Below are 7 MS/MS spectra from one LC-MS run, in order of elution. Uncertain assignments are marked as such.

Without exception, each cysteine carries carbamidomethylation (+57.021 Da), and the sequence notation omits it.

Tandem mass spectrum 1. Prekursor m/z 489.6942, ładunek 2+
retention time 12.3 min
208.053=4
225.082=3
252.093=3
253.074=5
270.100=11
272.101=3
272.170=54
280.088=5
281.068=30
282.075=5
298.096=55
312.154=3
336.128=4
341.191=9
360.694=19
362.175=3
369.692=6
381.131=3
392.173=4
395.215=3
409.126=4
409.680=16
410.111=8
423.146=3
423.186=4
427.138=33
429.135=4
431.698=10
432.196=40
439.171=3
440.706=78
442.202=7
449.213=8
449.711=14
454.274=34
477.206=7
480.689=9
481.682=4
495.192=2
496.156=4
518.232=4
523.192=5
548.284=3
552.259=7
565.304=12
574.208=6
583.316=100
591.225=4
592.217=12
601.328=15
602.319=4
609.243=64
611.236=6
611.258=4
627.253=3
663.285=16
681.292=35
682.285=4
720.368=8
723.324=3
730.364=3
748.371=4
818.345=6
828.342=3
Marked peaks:
| m/z | ion |
|---|---|
| 270.100 | a2 |
| 272.170 | y2 |
| 280.088 | b2-H2O |
| 298.096 | b2 |
| 341.191 | y3-H3PO4 |
| 360.694 | y6-H3PO4 2+ |
| 409.126 | b3-H2O |
| 409.680 | y6 2+ |
| 427.138 | b3 |
| 439.171 | y3 |
| 440.706 | precursor-H3PO4 2+ |
| 454.274 | y4-H3PO4 |
| 480.689 | precursor-H2O 2+ |
| 552.259 | y4 |
| 583.316 | y5-H3PO4 |
| 609.243 | b5-H3PO4 |
| 663.285 | y5-H2O |
| 681.292 | y5 |
| 720.368 | y6-H3PO4 |
| 818.345 | y6 |
Peptide: CHELS(ph)PR
Reliability: very high
Monoisotopic mass: 977.3790 Da
Precursor error: -5.3 ppm
Share of listed intensity explained: 66%
Cleavages seen: 5 of 6

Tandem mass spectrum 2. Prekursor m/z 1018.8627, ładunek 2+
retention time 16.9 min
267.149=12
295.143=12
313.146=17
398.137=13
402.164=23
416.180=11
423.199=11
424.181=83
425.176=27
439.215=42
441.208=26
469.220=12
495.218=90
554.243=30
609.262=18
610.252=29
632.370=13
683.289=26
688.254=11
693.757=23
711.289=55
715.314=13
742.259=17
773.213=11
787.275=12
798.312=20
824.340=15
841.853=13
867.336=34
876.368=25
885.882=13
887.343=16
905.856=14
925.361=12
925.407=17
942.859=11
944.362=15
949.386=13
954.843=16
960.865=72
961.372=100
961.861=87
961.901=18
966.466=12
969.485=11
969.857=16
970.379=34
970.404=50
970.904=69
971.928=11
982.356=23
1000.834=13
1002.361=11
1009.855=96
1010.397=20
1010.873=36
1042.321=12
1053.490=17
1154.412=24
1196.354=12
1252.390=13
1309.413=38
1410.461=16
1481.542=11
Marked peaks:
| m/z | ion |
|---|---|
| 295.143 | b3-H2O |
| 313.146 | b3 |
| 402.164 | internal-SQAD |
| 416.180 | internal-QADT |
| 423.199 | b4-H2O |
| 424.181 | b4-NH3 |
| 439.215 | y3 |
| 441.208 | b4 |
| 495.218 | b5-NH3 |
| 554.243 | y4 |
| 609.262 | b6-H2O |
| 610.252 | b6-NH3 |
| 683.289 | y5 |
| 711.289 | b7-NH3 |
| 798.312 | y6 |
| 824.340 | b9-H2O |
| 867.336 | y7-H3PO4 |
| 905.856 | y17-H3PO4 2+ |
| 954.843 | y17 2+ |
| 982.356 | y8-H3PO4 |
| 1009.855 | precursor-H2O 2+ |
| 1154.412 | y10-H3PO4 |
| 1252.390 | y10 |
| 1309.413 | y11 |
| 1410.461 | y12 |
Peptide: QPSQADTGGDDS(ph)DEDYEK
Reliability: very high
Monoisotopic mass: 2035.7168 Da
Precursor error: -2.9 ppm
Share of listed intensity explained: 46%
Cleavages seen: 10 of 17

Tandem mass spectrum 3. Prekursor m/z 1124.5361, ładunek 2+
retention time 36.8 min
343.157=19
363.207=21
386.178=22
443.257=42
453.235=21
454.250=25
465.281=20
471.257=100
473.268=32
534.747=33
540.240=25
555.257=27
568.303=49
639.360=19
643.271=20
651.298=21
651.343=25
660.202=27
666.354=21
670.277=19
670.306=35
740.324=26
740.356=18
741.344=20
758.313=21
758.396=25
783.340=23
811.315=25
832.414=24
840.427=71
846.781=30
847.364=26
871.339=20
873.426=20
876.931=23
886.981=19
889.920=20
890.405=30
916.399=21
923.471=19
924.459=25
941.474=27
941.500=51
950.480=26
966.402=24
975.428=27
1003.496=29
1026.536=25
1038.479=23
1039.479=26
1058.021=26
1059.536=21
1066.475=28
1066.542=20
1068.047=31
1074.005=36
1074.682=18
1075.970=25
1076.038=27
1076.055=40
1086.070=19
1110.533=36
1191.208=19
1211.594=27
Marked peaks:
| m/z | ion |
|---|---|
| 443.257 | a5 |
| 471.257 | b5 |
| 555.257 | y4 |
| 568.303 | b6 |
| 670.277 | y5 |
| 811.315 | y7-NH3 |
| 840.427 | y17-H3PO4 2+ |
| 1038.479 | y9 |
| 1039.479 | y9 iso1 |
Peptide: KAEAAPGPMSQAAPLASDS(ph)LQK
Reliability: very low
Next best: KAEAAPGPMSQAAPLAS(ph)DSLQK [very low]
Too few site-determining ions to place the modification firmly.

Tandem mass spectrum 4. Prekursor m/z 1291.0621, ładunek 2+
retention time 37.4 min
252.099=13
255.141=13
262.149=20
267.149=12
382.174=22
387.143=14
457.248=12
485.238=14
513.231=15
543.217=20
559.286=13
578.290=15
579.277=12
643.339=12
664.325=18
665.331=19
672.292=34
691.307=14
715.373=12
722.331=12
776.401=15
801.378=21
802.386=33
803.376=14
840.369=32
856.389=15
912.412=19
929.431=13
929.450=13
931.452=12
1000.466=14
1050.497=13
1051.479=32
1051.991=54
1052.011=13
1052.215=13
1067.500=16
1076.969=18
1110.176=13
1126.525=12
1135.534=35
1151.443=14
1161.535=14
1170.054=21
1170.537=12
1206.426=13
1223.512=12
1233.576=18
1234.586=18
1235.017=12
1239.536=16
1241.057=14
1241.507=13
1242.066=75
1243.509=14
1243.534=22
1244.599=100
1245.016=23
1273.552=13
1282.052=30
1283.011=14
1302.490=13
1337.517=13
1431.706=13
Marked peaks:
| m/z | ion |
|---|---|
| 262.149 | y2 |
| 382.174 | b5-H3PO4 |
| 559.286 | y5-H2O |
| 664.325 | y6 |
| 801.378 | y7 |
| 912.412 | y8-NH3 |
| 929.431 | y17-H2O 2+ |
| 929.450 | y8 |
| 1000.466 | y9 |
| 1051.479 | y19 2+ |
| 1126.525 | y21-H2O 2+ |
| 1135.534 | y21 2+ |
| 1151.443 | b11 |
| 1170.054 | y22-H3PO4 2+ |
| 1239.536 | b13-H3PO4 |
| 1242.066 | precursor-H3PO4 2+ |
| 1244.599 | y11 |
| 1282.052 | precursor-H2O 2+ |
| 1337.517 | b13 |
Peptide: SGS(ph)PAPETTNESVPFAQHSSLDSR
Reliability: low
Next best: S(ph)GSPAPETTNESVPFAQHSSLDSR [very low]; SGSPAPETTNES(ph)VPFAQHSSLDSR [very low]
Too few site-determining ions to place the modification firmly.

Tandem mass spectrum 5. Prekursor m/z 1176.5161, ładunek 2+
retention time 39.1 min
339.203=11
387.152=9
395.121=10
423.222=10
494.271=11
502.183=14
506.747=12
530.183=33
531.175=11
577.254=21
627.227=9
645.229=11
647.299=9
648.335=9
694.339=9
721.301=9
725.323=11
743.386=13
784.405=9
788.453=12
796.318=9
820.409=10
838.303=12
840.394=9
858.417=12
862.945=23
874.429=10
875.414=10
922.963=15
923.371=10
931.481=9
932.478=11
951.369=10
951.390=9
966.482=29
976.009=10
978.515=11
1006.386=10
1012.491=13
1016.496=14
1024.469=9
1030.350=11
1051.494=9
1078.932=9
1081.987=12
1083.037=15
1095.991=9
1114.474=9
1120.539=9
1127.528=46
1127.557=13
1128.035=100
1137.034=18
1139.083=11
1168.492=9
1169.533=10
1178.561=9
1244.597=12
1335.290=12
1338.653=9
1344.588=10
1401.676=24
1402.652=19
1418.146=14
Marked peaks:
| m/z | ion |
|---|---|
| 530.183 | b4-H3PO4 |
| 627.227 | b5-H3PO4 |
| 647.299 | y5 |
| 838.303 | b6 |
| 862.945 | y15 2+ |
| 874.429 | y7 |
| 922.963 | y16-NH3 2+ |
| 931.481 | y16 2+ |
| 951.390 | b7 |
| 1127.528 | precursor-H3PO4 2+ |
| 1128.035 | precursor-H3PO4 2+ iso1 |
| 1401.676 | y12 |
Peptide: YCS(ph)HPLLGQNVENISQQER
Reliability: high
Monoisotopic mass: 2351.0366 Da
Precursor error: -8.0 ppm
Share of listed intensity explained: 33%
Cleavages seen: 6 of 18

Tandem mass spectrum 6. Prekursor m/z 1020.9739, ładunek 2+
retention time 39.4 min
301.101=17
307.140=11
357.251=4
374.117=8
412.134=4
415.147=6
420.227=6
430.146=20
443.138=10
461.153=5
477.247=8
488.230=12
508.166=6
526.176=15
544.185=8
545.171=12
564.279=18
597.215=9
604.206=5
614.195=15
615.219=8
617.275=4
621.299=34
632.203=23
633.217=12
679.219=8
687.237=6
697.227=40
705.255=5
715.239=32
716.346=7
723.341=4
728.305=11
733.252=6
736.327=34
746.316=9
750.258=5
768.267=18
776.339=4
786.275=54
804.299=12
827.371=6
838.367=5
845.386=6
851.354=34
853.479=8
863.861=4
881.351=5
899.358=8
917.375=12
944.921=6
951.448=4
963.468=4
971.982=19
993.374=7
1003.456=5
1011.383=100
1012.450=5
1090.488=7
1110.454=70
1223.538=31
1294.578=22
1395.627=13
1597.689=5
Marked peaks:
| m/z | ion |
|---|---|
| 617.275 | y5 |
| 716.346 | y13 2+ |
| 723.341 | b6 |
| 728.305 | y6-H2O |
| 746.316 | y6 |
| 838.367 | b7 |
| 853.479 | b8-H3PO4 |
| 951.448 | b8 |
| 971.982 | precursor-H3PO4 2+ |
| 1003.456 | y9 |
| 1012.450 | precursor-NH3 2+ |
| 1090.488 | y10 |
Peptide: LSKS(ph)NIDISSGLEDEEPK
Reliability: low
Next best: LS(ph)KSNIDISSGLEDEEPK [low]
Too few site-determining ions to place the modification firmly.
Apparently also in the isolation window: CEEETTALVCDNGSGLCK, 2+, precursor 1021.93. Ions: y2 307.140, y3 420.227, y4 477.247, y5 564.279, y6 621.299, b6 750.258

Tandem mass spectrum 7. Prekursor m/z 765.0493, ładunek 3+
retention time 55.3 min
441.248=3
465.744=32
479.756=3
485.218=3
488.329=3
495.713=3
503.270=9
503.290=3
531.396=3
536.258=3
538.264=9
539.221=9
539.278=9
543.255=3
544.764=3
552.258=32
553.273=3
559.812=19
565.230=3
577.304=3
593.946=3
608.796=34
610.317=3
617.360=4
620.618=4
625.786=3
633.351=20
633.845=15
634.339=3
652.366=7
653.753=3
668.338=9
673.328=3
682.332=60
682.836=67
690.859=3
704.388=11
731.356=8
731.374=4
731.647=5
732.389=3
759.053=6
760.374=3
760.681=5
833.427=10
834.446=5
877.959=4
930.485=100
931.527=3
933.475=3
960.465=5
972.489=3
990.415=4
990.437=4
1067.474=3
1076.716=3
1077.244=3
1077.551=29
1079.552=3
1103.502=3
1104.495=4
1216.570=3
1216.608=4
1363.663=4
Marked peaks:
| m/z | ion |
|---|---|
| 441.248 | b4-H3PO4 |
| 465.744 | y8 2+ |
| 495.713 | b9 2+ |
| 503.270 | b10-H3PO4 2+ |
| 539.221 | b4 |
| 539.278 | y9 2+ |
| 543.255 | b10-H2O 2+ |
| 552.258 | b10 2+ |
| 559.812 | b11-H3PO4 2+ |
| 608.796 | b11 2+ |
| 617.360 | y5 |
| 633.351 | b12-H3PO4 2+ |
| 652.366 | y11 2+ |
| 673.328 | b12-H2O 2+ |
| 682.332 | b12 2+ |
| 682.836 | b12 2+ iso1 |
| 704.388 | y6 |
| 732.389 | precursor-H3PO4 3+ |
| 759.053 | precursor-H2O 3+ |
| 833.427 | y7 |
| 877.959 | y16 2+ |
| 930.485 | y8 |
| 990.437 | b9 |
| 1077.551 | y9 |
| 1103.502 | b10 |
| 1216.608 | b11 |
| 1363.663 | b12 |
Peptide: KKS(ph)DPEGPALLFPESELSIR
Reliability: high
Monoisotopic mass: 2292.1403 Da
Precursor error: -6.2 ppm
Share of listed intensity explained: 76%
Cleavages seen: 8 of 19

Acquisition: Source organism: Homo sapiens. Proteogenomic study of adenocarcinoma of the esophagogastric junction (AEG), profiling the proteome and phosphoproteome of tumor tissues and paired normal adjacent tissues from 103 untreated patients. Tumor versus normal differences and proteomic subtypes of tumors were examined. The peptides result from digestion with trypsin. Measurements were performed with autoflex as the instrument.